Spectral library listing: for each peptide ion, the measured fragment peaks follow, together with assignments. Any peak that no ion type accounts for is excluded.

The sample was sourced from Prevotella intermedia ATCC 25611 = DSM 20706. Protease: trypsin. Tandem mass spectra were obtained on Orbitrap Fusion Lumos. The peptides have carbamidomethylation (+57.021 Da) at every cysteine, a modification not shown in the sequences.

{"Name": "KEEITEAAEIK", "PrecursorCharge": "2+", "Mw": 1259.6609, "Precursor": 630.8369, "productMz": [129.1019,147.1124,761.4033,260.1967,1001.4789,1003.5224,1132.5724,622.3228,130.0858,240.1339,874.4899,258.1443,872.4329,371.2289,369.1761,531.3136,1114.5667,1115.5532,801.3932,500.2705,387.1857,101.1071,102.0548,242.1867], "relInt": [100.00,62.89,44.02,43.48,43.21,41.19,40.94,29.35,25.56,24.21,20.75,20.65,19.70,14.83,12.63,10.69,8.95,8.72,8.53,8.12,7.67,6.77,6.76,6.57], "annotation": ["y1-H2O","y1","y7","y2","b9","y9","y10","p-NH3^2+","y1-NH3","b2-H2O","y8","b2","b8","y3-H2O","b3-H2O","y5","b10","y10-NH3","b7","b4","b3","a1","immonium E","y2-H2O"]}
Match probability: 99%

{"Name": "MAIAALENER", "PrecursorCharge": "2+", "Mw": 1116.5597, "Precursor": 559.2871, "productMz": [802.4044,731.3680,203.0845,660.3308,86.0960,915.4889,175.0896,316.1686,547.2464,986.5239,175.1186,157.1331,185.1281,104.0524,256.1653,418.2027,387.2074], "relInt": [100.00,79.93,60.60,36.47,33.81,33.47,32.76,21.33,21.02,18.32,16.16,15.41,14.01,13.33,9.23,9.03,4.34], "annotation": ["y7","y6","b2","y5","immonium L/I","y8","a2","b3","y4","y9","y1","internal AI-CO","internal AI","immonium M","internal AIA","y3","b4"]}
Match probability: 99%

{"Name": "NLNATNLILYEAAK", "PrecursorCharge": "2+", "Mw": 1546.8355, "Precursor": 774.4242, "productMz": [200.1392,228.1342,694.3770,129.1020,581.2925,1321.7197,136.0754,807.4610,1136.6384,1320.7126,1135.6350,1034.5846,289.1872,1206.6715,920.5451,418.2289,147.1124,342.1778,130.0858,413.2147,497.2365,325.1503,158.0924,186.0871,400.2194,211.1077,514.2633,341.2179], "relInt": [100.00,55.91,42.02,39.11,34.33,32.18,30.13,28.69,26.78,24.30,24.24,19.27,18.16,16.65,16.60,13.73,13.02,12.85,11.44,11.44,10.69,9.80,9.33,8.97,8.84,8.71,7.69,7.26], "annotation": ["a2","b2","y6","y1-H2O","y5","y12 isotope","immonium Y","y7","y10 isotope","y12","y10","y9","y3","y11","y8","y4","y1","b3","y1-NH3","b4","b5-NH3","b3-NH3","internal NA-CO","internal NA","y4-H2O","b2-NH3","b5","internal NLI"]}
Match probability: 99%